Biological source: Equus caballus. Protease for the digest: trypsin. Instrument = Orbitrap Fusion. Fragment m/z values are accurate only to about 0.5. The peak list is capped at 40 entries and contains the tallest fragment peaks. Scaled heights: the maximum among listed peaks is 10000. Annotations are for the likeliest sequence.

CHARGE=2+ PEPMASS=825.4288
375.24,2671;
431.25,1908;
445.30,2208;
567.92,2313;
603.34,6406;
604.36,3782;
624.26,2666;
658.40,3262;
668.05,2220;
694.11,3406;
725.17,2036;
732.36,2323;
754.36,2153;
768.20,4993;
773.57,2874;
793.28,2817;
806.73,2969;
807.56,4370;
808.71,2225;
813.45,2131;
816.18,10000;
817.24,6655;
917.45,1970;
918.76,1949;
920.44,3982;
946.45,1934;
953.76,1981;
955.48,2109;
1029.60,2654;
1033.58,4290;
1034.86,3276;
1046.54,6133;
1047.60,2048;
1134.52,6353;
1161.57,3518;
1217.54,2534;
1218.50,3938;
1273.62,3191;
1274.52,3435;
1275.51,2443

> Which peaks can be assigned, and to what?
{"431.25": "y3 +QKR", "658.40": "y5 +VQ", "773.57": "y6 +D", "920.44": "y7 +F", "1033.58": "y8 +L", "1134.52": "y9 +T", "567.92": "y9 2+", "624.26": "y10 2+ +I", "668.05": "y11 2+ +S", "732.36": "y12 2+ +E", "768.20": "y13 2+ +A", "375.24": "a4", "816.18": "precursor-H2O 2+"}

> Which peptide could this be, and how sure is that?
DAESITLFDVQQKR
Probability correct: 0.99

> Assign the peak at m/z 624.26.
Assignment for m/z 624.26: y10 2+, i.e. the last 10 residues (ITLFDVQQKR), charge 2+.

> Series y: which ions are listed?
y3, y5, y6, y7, y8, y9, y10, y11, y12 and y13.